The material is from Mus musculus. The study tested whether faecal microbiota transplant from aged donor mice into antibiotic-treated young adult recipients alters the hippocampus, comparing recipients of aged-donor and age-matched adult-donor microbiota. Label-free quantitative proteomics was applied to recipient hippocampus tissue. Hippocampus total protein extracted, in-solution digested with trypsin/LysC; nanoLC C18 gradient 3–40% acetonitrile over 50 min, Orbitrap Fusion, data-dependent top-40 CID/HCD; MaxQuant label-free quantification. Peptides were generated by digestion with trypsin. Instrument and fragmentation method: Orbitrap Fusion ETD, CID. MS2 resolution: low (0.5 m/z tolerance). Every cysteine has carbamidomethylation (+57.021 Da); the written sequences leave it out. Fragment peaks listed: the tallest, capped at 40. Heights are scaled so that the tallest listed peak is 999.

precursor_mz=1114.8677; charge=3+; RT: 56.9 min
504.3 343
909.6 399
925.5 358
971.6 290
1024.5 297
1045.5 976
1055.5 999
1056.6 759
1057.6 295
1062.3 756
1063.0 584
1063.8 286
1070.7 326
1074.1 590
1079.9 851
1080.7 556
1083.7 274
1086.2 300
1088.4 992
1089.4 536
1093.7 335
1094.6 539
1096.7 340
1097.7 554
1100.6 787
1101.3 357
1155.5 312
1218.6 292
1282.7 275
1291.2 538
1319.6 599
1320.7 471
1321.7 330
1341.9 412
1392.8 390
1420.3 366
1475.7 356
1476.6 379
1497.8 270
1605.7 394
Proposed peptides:
#1 (carb)-LCDKTTPTGWTLDQCIQTGVDNPGHPFIK, probability 35%
Annotated peaks: 504.3: y(4)+; 909.6: y(8)+; 1024.5: y(9)+; 1070.7: y(19)++; 1291.2: y(23)++; 1341.9: y(24)++; 971.6: y(26)+++; 1063.0: y(28)+++; 1420.3: b(25)++